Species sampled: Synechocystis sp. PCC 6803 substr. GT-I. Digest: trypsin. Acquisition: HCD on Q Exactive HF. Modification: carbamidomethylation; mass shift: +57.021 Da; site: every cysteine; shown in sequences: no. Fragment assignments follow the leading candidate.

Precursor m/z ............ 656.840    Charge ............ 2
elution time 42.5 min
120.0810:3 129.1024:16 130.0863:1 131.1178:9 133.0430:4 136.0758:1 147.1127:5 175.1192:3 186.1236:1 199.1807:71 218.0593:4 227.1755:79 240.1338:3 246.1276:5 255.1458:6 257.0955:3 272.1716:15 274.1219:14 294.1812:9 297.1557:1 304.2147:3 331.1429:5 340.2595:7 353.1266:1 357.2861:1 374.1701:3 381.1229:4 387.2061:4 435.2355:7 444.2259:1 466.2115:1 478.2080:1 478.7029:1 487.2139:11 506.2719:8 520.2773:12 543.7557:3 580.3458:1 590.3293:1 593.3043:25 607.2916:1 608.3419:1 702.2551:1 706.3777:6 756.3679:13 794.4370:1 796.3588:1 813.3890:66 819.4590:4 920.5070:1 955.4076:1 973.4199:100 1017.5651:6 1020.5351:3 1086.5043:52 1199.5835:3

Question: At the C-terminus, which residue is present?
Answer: Arginine [R].

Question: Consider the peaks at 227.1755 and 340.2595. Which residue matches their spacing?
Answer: The distance between the peaks is 113.0840, which fits the residue mass of leucine or isoleucine (L/I), 113.0841.

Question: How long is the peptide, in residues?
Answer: A total of 11 residues.

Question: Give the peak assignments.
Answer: y1 +R 175.1192, y2 +P 272.1716, y3 +Y 435.2355, y4 +A 506.2719, y5 +S 593.3043, y5(2+) 297.1557, y6 +Y 756.3679, y7 +G 813.3890, y8 +C 973.4199, y8(2+) 487.2139, y9 +I 1086.5043, y9(2+) 543.7557, y10 +L 1199.5835, b2 +LL 227.1755, b3 +I 340.2595, y2-NH3 255.1458, y7-NH3 796.3588, y8-H2O 955.4076, y8-H2O(2+) 478.2080, y8-NH3(2+) 478.7029, a2 199.1807, int. CG 218.0593, int. IC-CO 246.1276, int. IC 274.1219, int. ICG 331.1429, int. CGY 381.1229, int. LIC 387.2061, int. LICG 444.2259, Imm-C(cam) 133.0430, Imm-Y 136.0758

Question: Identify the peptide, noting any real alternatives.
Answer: LLICGYSAYPR
Confidence: secure, 99%

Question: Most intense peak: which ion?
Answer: The ion y8 gives the peak at m/z 973.4199; it corresponds to the last 8 residues (CGYSAYPR), charge 1+.

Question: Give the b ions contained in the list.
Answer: b2 and b3.

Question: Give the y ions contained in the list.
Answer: y1, y2, y3, y4, y5, y6, y7, y8, y9 and y10.